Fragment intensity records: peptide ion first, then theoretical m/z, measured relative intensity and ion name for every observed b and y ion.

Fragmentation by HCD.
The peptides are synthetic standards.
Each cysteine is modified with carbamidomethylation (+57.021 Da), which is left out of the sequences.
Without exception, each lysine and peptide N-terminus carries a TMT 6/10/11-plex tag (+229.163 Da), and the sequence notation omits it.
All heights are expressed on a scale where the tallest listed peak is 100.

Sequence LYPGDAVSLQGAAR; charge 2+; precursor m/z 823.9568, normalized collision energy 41
175.1190:40 "y1"
246.1561:4 "y2"
317.1932:4 "y3"
343.2543:100 "b1"
374.2146:10 "y4"
502.2732:7 "y5"
506.3176:42 "b2"
615.3573:7 "y6"
660.3918:3 "b4"
702.3893:11 "y7"
775.4188:28 "b5"
801.4577:6 "y8"
846.4559:18 "b6"
872.4948:57 "y9"
945.5243:6 "b7"
987.5218:5 "y10"
1032.5563:5 "b8"
1044.5432:9 "y11"
1141.5961:33 "y12"
1145.6404:1 "b9"
1304.6593:10 "y13"

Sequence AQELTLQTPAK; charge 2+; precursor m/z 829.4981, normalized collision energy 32
301.2073:23 "b1"
376.2757:31 "y1"
429.2659:19 "b2"
447.3128:3 "y2"
544.3656:100 "y3"
558.3085:38 "b3"
645.4133:43 "y4"
671.3926:33 "b4"
679.3981:1 "y10++"
772.4402:37 "b5"
773.4719:33 "y5"
885.5243:29 "b6"
886.5559:29 "y6"
987.6036:26 "y7"
1013.5829:37 "b7"
1100.6876:14 "y8"
1114.6306:37 "b8"
1211.6833:2 "b9"
1229.7302:8 "y9"
1282.7205:6 "b10"
1357.7888:9 "y10"

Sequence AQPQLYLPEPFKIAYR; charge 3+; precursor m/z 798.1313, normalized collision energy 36
175.1190:19 "y1"
301.2073:30 "b1"
338.1823:3 "y2"
409.2194:6 "y3"
429.2659:87 "b2"
440.2843:2 "y5++"
522.3035:6 "y4"
526.3187:2 "b3"
562.3449:73 "y7++"
626.8662:2 "y8++"
654.3773:60 "b4"
675.3926:70 "y9++"
731.9346:18 "y10++"
767.4613:76 "b5"
813.4663:6 "y11++"
870.0083:5 "y12++"
879.5613:3 "y5"
930.5247:63 "b6"
934.0376:2 "y13++"
936.0452:4 "b12++"
982.5640:27 "y14++"
992.5872:2 "b13++"
1026.6298:4 "y6"
1028.1058:4 "b14++"
1043.6086:30 "b7"
1046.5933:2 "y15++"
1109.6375:6 "b15++"
1123.6825:42 "y7"
1252.7251:9 "y8"
1269.7041:9 "b9"
1349.7778:100 "y9"
1462.8619:13 "y10"
1625.9253:9 "y11"
1739.0094:3 "y12"
1964.1207:1 "y14"

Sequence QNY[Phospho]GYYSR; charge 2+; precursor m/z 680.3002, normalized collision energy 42
175.1190:100 "y1"
262.1510:33 "y2"
358.2288:49 "b1"
425.2143:21 "y3"
472.2717:42 "b2"
588.2776:7 "y4"
645.2991:14 "y5"
715.3014:21 "b3"
772.3228:60 "b4"
888.3287:9 "y6"
935.3862:37 "b5"
1002.3717:19 "y7"
1098.4495:4 "b6"

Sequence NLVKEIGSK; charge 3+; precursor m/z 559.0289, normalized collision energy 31
344.2131:26 "b1"
376.2757:16 "y1"
457.3154:37 "b4++"
463.3078:14 "y2"
520.3292:75 "y3"
521.8367:100 "b5++"
556.3656:18 "b3"
560.3605:38 "y6++"
578.3787:84 "b6++"
606.8895:19 "b7++"
609.8947:41 "y7++"
633.4133:35 "y4"
650.4055:12 "b8++"
666.4368:35 "y8++"
762.4559:18 "y5"

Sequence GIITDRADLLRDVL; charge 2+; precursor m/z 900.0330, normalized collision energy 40
132.1019:10 "y1"
231.1703:20 "y2"
287.1917:71 "b1"
400.2757:90 "b2"
502.2984:12 "y4"
513.3598:47 "b3"
535.8195:23 "y9++"
536.3034:60 "b8++"
592.8455:12 "b9++"
614.4075:20 "b4"
615.3824:47 "y5"
649.3875:63 "b10++"
727.4380:28 "b11++"
728.4665:100 "y6"
729.4344:83 "b5"
784.9515:37 "b12++"
834.4857:11 "b13++"
843.4935:55 "y7"
914.5306:20 "y8"
1070.6317:19 "y9"
1071.5996:47 "b8"

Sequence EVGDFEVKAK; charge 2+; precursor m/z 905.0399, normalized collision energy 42
359.2128:100 "b1"
376.2757:46 "y1"
447.3128:32 "y2"
458.2812:20 "b2"
515.3027:9 "b3"
516.8445:2 "y5++"
590.3787:7 "y6++"
630.3297:67 "b4"
647.8922:1 "y7++"
681.8871:5 "b8++"
725.9371:3 "y9++"
777.3980:14 "b5"
804.5707:21 "y3"
903.6392:13 "y4"
906.4406:35 "b6"
1005.5090:12 "b7"
1032.6818:5 "y5"
1179.7501:10 "y6"
1351.7986:5 "y8"
1362.7670:5 "b8"
1433.8041:2 "b9"
1450.8669:4 "y9"

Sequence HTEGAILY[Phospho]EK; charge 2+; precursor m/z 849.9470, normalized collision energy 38
367.2291:96 "b1"
376.2757:100 "y1"
419.7346:4 "b6++"
468.2768:38 "b2"
505.3183:39 "y2"
597.3194:44 "b3"
654.3409:31 "b4"
725.3780:63 "b5"
748.3480:38 "y3"
838.4620:46 "b6"
861.4321:48 "y4"
951.5461:22 "b7"
974.5161:22 "y5"
1045.5532:7 "y6"
1102.5747:32 "y7"
1194.5758:9 "b8"
1231.6173:10 "y8"
1323.6184:5 "b9"
1332.6649:26 "y9"

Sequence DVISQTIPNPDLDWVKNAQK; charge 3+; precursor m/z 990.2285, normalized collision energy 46
345.1971:100 "b1"
376.2757:16 "y1"
444.2656:73 "b2"
504.3343:7 "y2"
523.8398:2 "y5++"
557.3496:43 "b3"
575.3714:8 "y3"
644.3817:23 "b4"
666.4136:3 "y7++"
689.4144:10 "y4"
772.4402:23 "b5"
873.4879:12 "b6"
986.5720:2 "b7"
1046.6722:3 "y5"
1197.6677:1 "b9"

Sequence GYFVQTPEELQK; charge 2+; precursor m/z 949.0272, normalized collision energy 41
287.1917:57 "b1"
376.2757:44 "y1"
450.2550:94 "b2"
504.3343:25 "y2"
597.3234:100 "b3"
617.4184:20 "y3"
696.3918:51 "b4"
746.4610:9 "y4"
824.4504:43 "b5"
875.5035:3 "y5"
925.4981:11 "b6"
972.5563:27 "y6"
1073.6040:5 "y7"
1151.5934:2 "b8"
1201.6626:2 "y8"
1280.6360:2 "b9"
1300.7310:1 "y9"

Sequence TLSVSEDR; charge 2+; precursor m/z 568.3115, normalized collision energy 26
175.1190:99 "y1"
290.1459:100 "y2"
331.2179:13 "b1"
444.3019:9 "b2"
506.2205:3 "y4"
531.3340:10 "b3"
605.2889:3 "y5"
630.4024:19 "b4"
692.3210:9 "y6"
717.4344:15 "b5"
805.4050:13 "y7"
846.4770:78 "b6"
961.5040:78 "b7"

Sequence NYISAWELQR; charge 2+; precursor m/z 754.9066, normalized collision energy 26
175.1190:88 "y1"
303.1775:11 "y2"
344.2131:74 "b1"
416.2616:67 "y3"
507.2765:67 "b2"
545.3042:13 "y4"
620.3605:74 "b3"
707.3926:40 "b4"
731.3835:18 "y5"
778.4297:80 "b5"
802.4206:21 "y6"
889.4526:70 "y7"
964.5090:40 "b6"
1002.5367:47 "y8"
1093.5516:100 "b7"
1165.6000:52 "y9"
1206.6356:35 "b8"
1334.6942:31 "b9"

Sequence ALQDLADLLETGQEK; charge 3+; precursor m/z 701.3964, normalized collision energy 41
301.2073:9 "b1"
376.2757:36 "y1"
414.2914:15 "b2"
505.3183:28 "y2"
542.3500:14 "b3"
633.3769:11 "y3"
657.3769:84 "b4"
690.3984:28 "y4"
770.4610:18 "b5"
791.4460:24 "y5"
841.4981:9 "b6"
920.4886:14 "y6"
956.5250:100 "b7"
1033.5728:4 "y7"
1069.6091:16 "b8"
1182.6931:2 "b9"